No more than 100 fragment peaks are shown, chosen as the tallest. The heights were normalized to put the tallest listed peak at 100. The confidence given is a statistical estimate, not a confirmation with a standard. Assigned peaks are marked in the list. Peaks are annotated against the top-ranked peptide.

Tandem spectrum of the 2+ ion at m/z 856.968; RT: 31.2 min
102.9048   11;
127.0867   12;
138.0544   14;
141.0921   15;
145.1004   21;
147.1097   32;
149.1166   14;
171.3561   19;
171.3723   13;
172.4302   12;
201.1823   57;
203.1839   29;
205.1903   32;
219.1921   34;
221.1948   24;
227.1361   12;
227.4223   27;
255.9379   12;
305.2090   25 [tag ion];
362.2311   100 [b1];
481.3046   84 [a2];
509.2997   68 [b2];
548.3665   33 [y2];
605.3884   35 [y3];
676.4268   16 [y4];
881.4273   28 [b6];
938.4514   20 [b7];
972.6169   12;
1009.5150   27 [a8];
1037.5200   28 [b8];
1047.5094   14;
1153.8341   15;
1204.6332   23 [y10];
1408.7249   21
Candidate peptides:
  [+304.2054]-GFP[+15.9949]GSDGVAGPK[+304.2054], 70%
  none of these, 30%

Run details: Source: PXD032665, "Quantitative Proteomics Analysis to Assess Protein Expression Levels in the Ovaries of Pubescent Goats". The biological material was derived from Capra hircus. The proteins were cleaved with trypsin. Analysis was carried out on Q Exactive HF.